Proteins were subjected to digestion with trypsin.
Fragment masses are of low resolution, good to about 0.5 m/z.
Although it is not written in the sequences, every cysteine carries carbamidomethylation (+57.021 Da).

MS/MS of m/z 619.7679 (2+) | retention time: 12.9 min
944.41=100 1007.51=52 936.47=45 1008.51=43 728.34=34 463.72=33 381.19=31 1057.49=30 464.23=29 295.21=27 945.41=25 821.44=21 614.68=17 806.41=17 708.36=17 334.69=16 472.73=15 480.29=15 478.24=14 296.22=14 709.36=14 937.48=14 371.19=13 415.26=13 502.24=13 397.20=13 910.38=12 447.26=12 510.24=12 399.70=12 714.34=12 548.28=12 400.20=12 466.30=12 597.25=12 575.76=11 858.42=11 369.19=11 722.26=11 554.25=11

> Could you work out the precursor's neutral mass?
The neutral mass is 1237.521 Da, from (m/z − 1.00728) × 2.

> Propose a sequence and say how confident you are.
1. GHGEPSYSEIY [0.99]

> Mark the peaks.
ion	m/z
b9	944.41
b7	728.34
b4	381.19
b10	1057.49
y2	295.21
b9 iso1	945.41
b9²⁺	472.73
b5	478.24
y7	858.42

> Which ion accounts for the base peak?
The ion b9 accounts for m/z 944.41: the first 9 residues (GHGEPSYSE), charge 1+.